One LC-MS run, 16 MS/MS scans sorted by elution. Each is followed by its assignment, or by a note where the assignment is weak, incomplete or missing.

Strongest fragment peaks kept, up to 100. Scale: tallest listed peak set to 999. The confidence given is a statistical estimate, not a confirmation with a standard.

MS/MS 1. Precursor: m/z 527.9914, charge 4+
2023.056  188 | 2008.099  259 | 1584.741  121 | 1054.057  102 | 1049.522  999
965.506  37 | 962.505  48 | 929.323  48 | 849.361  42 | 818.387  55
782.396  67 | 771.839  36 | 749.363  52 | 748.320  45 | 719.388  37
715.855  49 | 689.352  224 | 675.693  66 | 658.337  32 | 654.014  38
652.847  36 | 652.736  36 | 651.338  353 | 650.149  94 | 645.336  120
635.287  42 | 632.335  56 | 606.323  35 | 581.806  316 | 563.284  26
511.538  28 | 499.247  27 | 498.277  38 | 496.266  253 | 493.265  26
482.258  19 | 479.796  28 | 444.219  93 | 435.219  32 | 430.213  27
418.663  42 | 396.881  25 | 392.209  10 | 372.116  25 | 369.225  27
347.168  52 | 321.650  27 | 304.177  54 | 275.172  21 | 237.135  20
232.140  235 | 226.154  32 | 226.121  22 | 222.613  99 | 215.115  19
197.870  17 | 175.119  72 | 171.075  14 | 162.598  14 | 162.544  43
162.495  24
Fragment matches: y1 +R at 175.12, y2 +G at 232.14, y3 +D at 347.17, y4 +P at 444.22, y4 2+ at 222.61, y7 +PAH at 749.36, y10 +SGR at 1049.52, y11 2+ +I at 581.81, y12 2+ +T at 632.34, y14 2+ +GG at 689.35, b2 +RF at 304.18, y2-NH3 at 215.12, y6-NH3 at 635.29, b7-H3PO4 at 748.32, b8-H3PO4 at 849.36, b8-H2O at 929.32, b14-H3PO4 2+ at 715.86
Top hit: RFS[Phospho]TC[Carbamidomethyl]GGTISGRPAHPDGR
Match probability: 80%
Could also be: RFST[Phospho]C[Carbamidomethyl]GGTISGRPAHPDGR, 15%
Too few site-determining ions to place the modification firmly.

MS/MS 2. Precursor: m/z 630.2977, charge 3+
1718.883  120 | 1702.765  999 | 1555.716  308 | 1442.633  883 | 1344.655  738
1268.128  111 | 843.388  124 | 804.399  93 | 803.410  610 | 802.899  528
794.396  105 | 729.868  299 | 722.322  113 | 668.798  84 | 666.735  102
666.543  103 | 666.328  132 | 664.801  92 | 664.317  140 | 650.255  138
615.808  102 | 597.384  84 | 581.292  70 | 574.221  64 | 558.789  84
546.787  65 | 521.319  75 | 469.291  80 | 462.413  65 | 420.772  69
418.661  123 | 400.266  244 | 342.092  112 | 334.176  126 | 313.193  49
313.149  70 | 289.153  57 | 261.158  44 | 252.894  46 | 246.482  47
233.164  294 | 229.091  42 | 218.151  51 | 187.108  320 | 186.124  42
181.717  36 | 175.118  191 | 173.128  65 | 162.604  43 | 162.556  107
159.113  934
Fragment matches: y1 +R at 175.12, y3 +PK at 400.27, y11 2+ at 664.80, y12 +N at 1442.63, y13 +L at 1555.72, y14 +F at 1702.77, b2 +SV at 187.11, b3 +F at 334.18, y4-H3PO4 at 469.29, y5-H3PO4 at 597.38, y10-H3PO4 2+ at 558.79, y11-H3PO4 2+ at 615.81, y12-H3PO4 at 1344.66, y14-H3PO4 2+ at 802.90, y14-NH3 2+ at 843.39, a2 at 159.11, int NN at 229.09, int FL-CO at 233.16, int FL at 261.16
Top hit: SVFLNNTESSDKS[Phospho]PKR
Match probability: 98%
Error: -0.8 ppm
Backbone bonds with an ion: 6 of 15

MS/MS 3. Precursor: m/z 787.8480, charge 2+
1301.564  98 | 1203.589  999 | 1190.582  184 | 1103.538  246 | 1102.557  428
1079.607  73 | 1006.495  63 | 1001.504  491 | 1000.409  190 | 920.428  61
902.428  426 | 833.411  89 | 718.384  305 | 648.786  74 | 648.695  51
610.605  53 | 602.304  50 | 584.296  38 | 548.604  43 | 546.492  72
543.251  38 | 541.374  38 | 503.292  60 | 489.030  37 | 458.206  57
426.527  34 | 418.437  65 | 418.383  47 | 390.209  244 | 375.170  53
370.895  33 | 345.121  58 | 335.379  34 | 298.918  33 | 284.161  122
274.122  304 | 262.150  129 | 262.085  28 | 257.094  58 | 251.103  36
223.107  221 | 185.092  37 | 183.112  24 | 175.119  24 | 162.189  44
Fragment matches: y1 +R at 175.12, y2 +S at 262.15, y3 +Q at 390.21, y4 +I at 503.29, y6 +TN at 718.38, y7 +D at 833.41, y8 +S[Phospho] at 1000.41, y11 +TTV at 1301.56, b2 +IC[Carbamidomethyl] at 274.12, b3 +T at 375.17, y8-H3PO4 at 902.43, y9-H3PO4 at 1001.50, y10-H3PO4 at 1102.56, y11-H3PO4 at 1203.59, y11-H3PO4 2+ at 602.30, b4-H2O at 458.21, int C[Carbamidomethyl]T at 262.09
Top hit: IC[Carbamidomethyl]TTVS[Phospho]DTNIQSR
Match probability: 99%
Error: +0.5 ppm
Backbone bonds with an ion: 9 of 12

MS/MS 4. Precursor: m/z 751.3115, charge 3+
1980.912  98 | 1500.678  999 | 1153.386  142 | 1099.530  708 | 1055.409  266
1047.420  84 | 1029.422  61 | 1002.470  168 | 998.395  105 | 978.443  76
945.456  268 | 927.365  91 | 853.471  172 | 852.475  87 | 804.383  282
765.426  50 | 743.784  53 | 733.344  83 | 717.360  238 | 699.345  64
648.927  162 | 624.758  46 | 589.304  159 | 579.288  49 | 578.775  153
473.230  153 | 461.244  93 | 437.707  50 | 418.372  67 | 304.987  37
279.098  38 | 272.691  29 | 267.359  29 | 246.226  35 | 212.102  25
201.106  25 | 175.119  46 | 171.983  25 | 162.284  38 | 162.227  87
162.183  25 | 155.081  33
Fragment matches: y1 +R at 175.12, y5 at 461.24, y6 +Q at 589.30, y7 +Q at 717.36, y9 +PM at 945.46, y9 2+ at 473.23, y10 +G at 1002.47, y11 +P at 1099.53, y12 2+ +G at 578.78, b12 at 1153.39, y7-H2O at 699.35, b10-H3PO4 at 927.37, b11-H3PO4 at 998.40, b12-H3PO4 at 1055.41, int GP at 155.08, int GPG at 212.10
Top hit: DSGS[Phospho]EHGGFAAGPGPMQQGAASR
Match probability: 50%
Could also be: DS[Phospho]GSEHGGFAAGPGPMQQGAASR, 40%
Too few site-determining ions to place the modification firmly.

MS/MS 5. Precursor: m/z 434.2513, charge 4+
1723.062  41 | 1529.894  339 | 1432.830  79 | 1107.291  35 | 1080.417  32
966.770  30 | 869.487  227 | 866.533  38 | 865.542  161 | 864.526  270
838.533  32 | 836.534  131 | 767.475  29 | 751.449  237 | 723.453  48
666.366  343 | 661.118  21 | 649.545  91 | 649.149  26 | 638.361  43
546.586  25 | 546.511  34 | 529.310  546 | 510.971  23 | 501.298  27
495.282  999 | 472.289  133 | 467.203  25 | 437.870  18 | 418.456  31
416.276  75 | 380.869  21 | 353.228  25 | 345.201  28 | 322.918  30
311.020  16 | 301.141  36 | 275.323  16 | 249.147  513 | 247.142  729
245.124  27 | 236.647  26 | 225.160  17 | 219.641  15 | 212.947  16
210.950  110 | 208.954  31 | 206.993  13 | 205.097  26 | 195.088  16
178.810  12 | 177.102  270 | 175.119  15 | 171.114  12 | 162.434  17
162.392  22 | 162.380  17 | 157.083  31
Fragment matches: y1 +R at 175.12, y4 +PIS at 472.29, y4 2+ at 236.65, y5 +G at 529.31, y6 +H at 666.37, y13 at 1432.83, y14 +P at 1529.89, b2 +GF at 205.10, y2-NH3 at 245.12, a2 at 177.10, int PVR at 353.23, int PVRPTS at 638.36
Top hit: GFPVRPTSLLHGPISR
Match probability: 90%
Error: +1.4 ppm
Backbone bonds with an ion: 6 of 15

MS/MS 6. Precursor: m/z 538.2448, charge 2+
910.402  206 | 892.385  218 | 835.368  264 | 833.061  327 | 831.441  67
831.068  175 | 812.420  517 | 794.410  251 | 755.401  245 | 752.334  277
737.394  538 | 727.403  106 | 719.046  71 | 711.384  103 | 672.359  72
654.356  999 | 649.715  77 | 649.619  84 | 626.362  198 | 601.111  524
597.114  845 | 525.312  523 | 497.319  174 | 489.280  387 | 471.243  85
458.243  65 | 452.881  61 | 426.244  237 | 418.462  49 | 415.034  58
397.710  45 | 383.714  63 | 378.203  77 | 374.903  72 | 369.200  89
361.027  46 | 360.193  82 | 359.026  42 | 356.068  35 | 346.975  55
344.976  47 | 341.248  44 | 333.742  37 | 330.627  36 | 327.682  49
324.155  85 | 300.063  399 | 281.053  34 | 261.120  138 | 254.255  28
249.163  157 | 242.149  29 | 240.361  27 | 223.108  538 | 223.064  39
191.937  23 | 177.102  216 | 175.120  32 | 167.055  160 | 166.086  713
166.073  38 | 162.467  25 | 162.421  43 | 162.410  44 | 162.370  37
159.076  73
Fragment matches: y1 +F at 166.09, y2 +G at 223.11, y3 +T at 324.16, b6 at 752.33, b8 +TG at 910.40, b4-H3PO4 at 426.24, b5-H3PO4 at 525.31, b6-H3PO4 at 654.36, b6-H3PO4 2+ at 327.68, b7-H3PO4 at 755.40, b7-H2O at 835.37, b7-H3PO4 2+ at 378.20, b8-H3PO4 at 812.42, b8-H2O at 892.39, int TG at 159.08
Top hit: RSLS[Phospho]VETGF
Match probability: 85%
Could also be: RS[Phospho]LSVETGF, 10%
Too few site-determining ions to place the modification firmly.
Error: +0.3 ppm
Backbone bonds with an ion: 3 of 8

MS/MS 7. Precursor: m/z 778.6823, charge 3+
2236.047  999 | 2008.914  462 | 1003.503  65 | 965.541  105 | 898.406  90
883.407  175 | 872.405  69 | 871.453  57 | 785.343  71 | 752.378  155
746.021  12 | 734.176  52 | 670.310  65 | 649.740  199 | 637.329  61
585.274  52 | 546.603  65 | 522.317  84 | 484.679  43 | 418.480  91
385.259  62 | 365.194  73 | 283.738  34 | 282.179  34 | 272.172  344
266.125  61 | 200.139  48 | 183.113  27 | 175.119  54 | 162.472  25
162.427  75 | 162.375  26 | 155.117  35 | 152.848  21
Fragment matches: y1 +R at 175.12, y2 +P at 272.17, y3 +I at 385.26, y4 +H at 522.32, y6 +DD at 752.38, y7 +M at 883.41, y10 2+ +GTQ at 585.27, b3 +NLH at 365.19, y16-H3PO4 2+ at 872.41, y18-H3PO4 at 2008.91, a2 at 200.14, precursor-H3PO4 3+ at 746.02, int HQ at 266.13
Top hit: NLHQSGFTLS[Phospho]GTQMDDHIPR
Match probability: 40%
Could also be: NLHQS[Phospho]GFTLSGTQMDDHIPR, 35%; NLHQSGFT[Phospho]LSGTQMDDHIPR, 20%
Too few site-determining ions to place the modification firmly.

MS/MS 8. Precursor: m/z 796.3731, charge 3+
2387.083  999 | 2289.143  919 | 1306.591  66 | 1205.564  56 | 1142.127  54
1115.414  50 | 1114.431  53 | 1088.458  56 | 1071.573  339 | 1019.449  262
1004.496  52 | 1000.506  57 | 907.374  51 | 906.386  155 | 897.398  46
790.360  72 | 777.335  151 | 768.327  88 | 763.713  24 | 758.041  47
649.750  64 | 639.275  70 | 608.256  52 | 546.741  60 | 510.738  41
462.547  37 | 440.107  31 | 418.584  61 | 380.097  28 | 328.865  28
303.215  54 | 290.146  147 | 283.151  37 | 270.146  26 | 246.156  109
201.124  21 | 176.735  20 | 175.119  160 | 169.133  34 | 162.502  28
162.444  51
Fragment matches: y1 +R at 175.12, y2 +D at 290.15, y6 at 777.34, y7 +E at 906.39, y8 +L at 1019.45, y10 +SV at 1205.56, b5 at 608.26, b3-H3PO4 at 283.15, b19-H3PO4 2+ at 1000.51, precursor-H3PO4 3+ at 763.71
Top hit: RGS[Phospho]INSISSVTSVLEEKDDDR
Match probability: 95%
Error: -1.6 ppm
Backbone bonds with an ion: 7 of 20

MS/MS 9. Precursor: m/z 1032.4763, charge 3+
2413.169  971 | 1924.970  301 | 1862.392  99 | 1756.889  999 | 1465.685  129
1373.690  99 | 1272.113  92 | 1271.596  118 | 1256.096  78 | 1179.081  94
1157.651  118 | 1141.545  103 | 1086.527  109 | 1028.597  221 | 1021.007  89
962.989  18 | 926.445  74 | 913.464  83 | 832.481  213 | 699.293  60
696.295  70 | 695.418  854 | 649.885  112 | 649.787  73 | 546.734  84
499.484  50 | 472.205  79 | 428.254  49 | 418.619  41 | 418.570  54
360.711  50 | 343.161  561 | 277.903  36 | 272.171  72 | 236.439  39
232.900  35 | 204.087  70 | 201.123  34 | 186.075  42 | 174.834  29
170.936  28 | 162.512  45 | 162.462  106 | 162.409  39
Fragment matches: y2 +PR at 272.17, y6 at 695.42, y7 +H at 832.48, y9 +PV at 1028.60, y10 +E at 1157.65, y16 at 1756.89, b3 +IND at 343.16, y17-H3PO4 2+ at 913.46, y18-H3PO4 at 1924.97, y18-H3PO4 2+ at 962.99, y23-H3PO4 at 2413.17, y24-H3PO4 2+ at 1271.60, int NDLE at 472.21
Top hit: INDLEGGQMDVS[Phospho]PGQTTDEPVHPVNIPR
Match probability: 90%
Error: +0.1 ppm
Backbone bonds with an ion: 7 of 27

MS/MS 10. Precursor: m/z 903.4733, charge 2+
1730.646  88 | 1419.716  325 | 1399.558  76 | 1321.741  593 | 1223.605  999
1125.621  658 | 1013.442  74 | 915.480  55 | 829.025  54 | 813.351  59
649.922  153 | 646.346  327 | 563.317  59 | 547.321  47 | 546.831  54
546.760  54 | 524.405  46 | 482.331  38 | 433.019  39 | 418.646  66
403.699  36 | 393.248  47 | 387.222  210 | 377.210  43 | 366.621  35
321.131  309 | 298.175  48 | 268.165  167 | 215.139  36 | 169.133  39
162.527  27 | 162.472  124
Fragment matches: y3 +TTR at 377.21, y6 +PTA at 646.35, y7 +S[Phospho] at 813.35, y11 at 1223.61, y13 +PV at 1419.72, b4 at 387.22, y9-H3PO4 at 915.48, y11-H3PO4 at 1125.62, y11-H3PO4 2+ at 563.32, y13-H3PO4 at 1321.74, b3-H2O at 268.17, int TL at 215.14, int TPV at 298.18
Top hit: ATLTPVPITVS[Phospho]PTATTR
Match probability: 90%
Error: -0.8 ppm
Backbone bonds with an ion: 5 of 16

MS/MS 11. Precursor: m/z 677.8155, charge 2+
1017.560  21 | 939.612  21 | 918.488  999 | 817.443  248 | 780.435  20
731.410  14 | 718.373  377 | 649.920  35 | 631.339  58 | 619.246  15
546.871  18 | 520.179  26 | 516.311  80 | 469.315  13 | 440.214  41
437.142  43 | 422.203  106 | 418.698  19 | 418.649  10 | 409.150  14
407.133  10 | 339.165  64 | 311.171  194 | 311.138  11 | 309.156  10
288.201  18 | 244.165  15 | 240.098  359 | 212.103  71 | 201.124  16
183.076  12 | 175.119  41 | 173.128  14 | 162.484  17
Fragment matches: y1 +R at 175.12, y2 +I at 288.20, y4 +EV at 516.31, y5 +D at 631.34, y6 +S at 718.37, y7 +V at 817.44, y8 +T at 918.49, y9 +V at 1017.56, b4 at 437.14, b2-H3PO4 at 183.08, b3-H3PO4 at 240.10, b4-H3PO4 at 339.17, b5-H3PO4 at 440.21, b5-H2O at 520.18, b6-H2O at 619.25, a4 at 409.15, int VT-CO at 173.13, int VT at 201.12
Top hit: [Acetyl]-AS[Phospho]GVTVSDEVIR
Match probability: 99%
Error: -0.9 ppm
Backbone bonds with an ion: 8 of 11

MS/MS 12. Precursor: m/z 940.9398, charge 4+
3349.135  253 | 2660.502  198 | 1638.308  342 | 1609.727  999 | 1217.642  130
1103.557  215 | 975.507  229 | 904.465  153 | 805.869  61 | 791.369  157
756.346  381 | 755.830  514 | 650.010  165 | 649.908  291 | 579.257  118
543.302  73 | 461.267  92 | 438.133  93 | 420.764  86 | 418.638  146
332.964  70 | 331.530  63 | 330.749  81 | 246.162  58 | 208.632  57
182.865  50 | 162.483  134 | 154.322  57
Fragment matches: y4 at 461.27, y9 at 904.47, y10 +A at 975.51, y11 +Q at 1103.56, b13 2+ at 755.83, b14 +V at 1609.73, b10-H2O 2+ at 579.26
Top hit: RIQSDVTHS[Phospho]AMFGVPVS[Phospho]QSTQQLQAATAEASLNK
Match probability: 10%
Could also be: RIQSDVTHS[Phospho]AMFGVPVSQS[Phospho]TQQLQAATAEASLNK, 10%; RIQS[Phospho]DVTHSAMFGVPVS[Phospho]QSTQQLQAATAEASLNK, 10%; RIQS[Phospho]DVTHSAMFGVPVSQS[Phospho]TQQLQAATAEASLNK, 10%
Too few site-determining ions to place the modification firmly.

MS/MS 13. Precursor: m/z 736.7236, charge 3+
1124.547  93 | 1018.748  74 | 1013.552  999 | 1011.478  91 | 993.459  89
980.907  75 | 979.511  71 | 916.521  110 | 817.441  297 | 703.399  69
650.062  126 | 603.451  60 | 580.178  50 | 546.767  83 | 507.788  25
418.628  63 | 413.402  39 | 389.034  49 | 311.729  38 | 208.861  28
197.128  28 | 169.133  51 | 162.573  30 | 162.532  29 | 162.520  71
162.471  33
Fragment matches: y7 at 703.40, y8 +N at 817.44, y9 +V at 916.52, y10 +P at 1013.55, b9 at 1011.48, b10 +L at 1124.55, b9-H2O at 993.46, int PV-CO at 169.13, int PV at 197.13
Top hit: SKFDGIFESLAPVNGLLSGEK
Match probability: 90%
Error: +0.7 ppm
Backbone bonds with an ion: 6 of 20

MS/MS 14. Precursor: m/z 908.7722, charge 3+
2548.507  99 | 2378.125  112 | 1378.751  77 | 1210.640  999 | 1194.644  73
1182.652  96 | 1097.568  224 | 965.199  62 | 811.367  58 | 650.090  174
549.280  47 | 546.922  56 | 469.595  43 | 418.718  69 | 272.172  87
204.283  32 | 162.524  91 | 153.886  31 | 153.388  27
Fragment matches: y2 +PR at 272.17, y7 at 811.37, b9 at 1097.57, b9 2+ at 549.28, b10 +L at 1210.64, a10 at 1182.65
Top hit: LPEFRPEEVLPS[Phospho]PTLQSLATS[Phospho]PR
Match probability: 40%
Could also be: LPEFRPEEVLPS[Phospho]PTLQS[Phospho]LATSPR, 5%; LPEFRPEEVLPSPT[Phospho]LQSLATS[Phospho]PR, 5%
Too few site-determining ions to place the modification firmly.

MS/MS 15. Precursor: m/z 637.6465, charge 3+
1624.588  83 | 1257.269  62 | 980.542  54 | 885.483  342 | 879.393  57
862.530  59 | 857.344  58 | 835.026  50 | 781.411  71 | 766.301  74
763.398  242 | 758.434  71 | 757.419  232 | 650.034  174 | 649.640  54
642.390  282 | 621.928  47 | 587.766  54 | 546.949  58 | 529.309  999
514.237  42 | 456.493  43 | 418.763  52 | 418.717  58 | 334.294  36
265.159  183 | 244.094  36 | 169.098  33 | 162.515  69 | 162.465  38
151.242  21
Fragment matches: y5 at 529.31, y5 2+ at 265.16, y6 +L at 642.39, y7 +D at 757.42, y9 +GA at 885.48, b7 at 766.30, b8 +L at 879.39, b8-H3PO4 at 781.41, int PA at 169.10, int GAD at 244.09
Top hit: ATT[Phospho]PSLDLFGADLPAVSR
Match probability: 45%
Could also be: ATTPS[Phospho]LDLFGADLPAVSR, 25%; AT[Phospho]TPSLDLFGADLPAVSR, 15%
Too few site-determining ions to place the modification firmly.

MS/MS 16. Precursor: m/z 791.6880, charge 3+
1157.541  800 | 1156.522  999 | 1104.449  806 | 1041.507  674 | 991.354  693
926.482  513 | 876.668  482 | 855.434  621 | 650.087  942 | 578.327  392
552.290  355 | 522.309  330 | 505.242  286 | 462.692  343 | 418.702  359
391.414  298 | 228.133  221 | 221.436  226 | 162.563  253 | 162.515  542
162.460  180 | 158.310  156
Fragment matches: y5 at 578.33, y7 +NY at 855.43, y8 +A at 926.48, y9 +D at 1041.51, y10 +D at 1156.52, b8 at 991.35, b9 +L at 1104.45, int NL at 228.13
Top hit: AFSQS[Phospho]FENLLDDANYGFVQK
Match probability: 50%
Could also be: AFS[Phospho]QSFENLLDDANYGFVQK, 40%
Too few site-determining ions to place the modification firmly.

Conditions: organism=Carassius carassius. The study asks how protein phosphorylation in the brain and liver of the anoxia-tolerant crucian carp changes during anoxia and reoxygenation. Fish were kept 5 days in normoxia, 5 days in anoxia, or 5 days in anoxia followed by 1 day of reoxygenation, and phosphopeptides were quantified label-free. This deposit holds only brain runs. Brain tissue lysed, acetone-precipitated, reduced, alkylated and trypsin-digested; phosphopeptides enriched on TiO2; nano-LC C18 50 cm, 180 min gradient; Q Exactive data-dependent top-10 HCD, label-free quantitation. The sample was digested using trypsin. Instrument for these spectra: Q Exactive.